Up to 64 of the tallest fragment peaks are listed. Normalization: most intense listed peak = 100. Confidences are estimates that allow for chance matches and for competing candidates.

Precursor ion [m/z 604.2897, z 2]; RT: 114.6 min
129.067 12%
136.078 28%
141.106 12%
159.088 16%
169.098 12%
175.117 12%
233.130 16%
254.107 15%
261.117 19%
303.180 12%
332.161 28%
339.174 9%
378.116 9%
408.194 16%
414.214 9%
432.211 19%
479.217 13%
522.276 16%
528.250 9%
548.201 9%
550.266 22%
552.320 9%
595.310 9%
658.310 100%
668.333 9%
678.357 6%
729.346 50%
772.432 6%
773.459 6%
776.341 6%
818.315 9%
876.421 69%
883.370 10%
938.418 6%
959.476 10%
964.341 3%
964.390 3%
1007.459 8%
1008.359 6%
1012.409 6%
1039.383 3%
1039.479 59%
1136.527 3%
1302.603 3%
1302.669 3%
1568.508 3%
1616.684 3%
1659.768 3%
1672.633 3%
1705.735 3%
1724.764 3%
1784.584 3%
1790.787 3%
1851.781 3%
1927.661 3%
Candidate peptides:
* APYFAPEEGAR, 0.99
PTMs: none; Molecular formula: C55H78N14O17; Precursor error: -1.7 ppm; Matched intensity: 58%; Bonds covered: 7 of 10; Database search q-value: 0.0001; Precursor neutral mass: 1206.565 Da; Stretches of unproven order: P6-E8, G9-A10
Peak identities: 129.067 [int. GA]; 136.078 [Y immonium]; 169.098 [b2]; 175.117 [y1]; 303.180 [y3]; 332.161 [b3]; 408.194 [int. PYF]; 414.214 [y4-H2O]; 550.266 [b5]; 658.310 [y6]; 729.346 [y7]; 876.421 [y8]; 1039.479 [y9]; 1136.527 [y10]

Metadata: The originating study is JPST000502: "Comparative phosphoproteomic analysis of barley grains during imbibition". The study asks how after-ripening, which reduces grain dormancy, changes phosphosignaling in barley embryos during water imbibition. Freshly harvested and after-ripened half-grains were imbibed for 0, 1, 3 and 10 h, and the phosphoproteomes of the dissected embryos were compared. Recorded for this sample: organism: Hordeum vulgare; strain: Golden Promise; material: embryo; extract: phosphopeptide enrichment (HAMMOC, titania). The sample was digested using trypsin. Mass spectrometer used: TripleTOF 5600.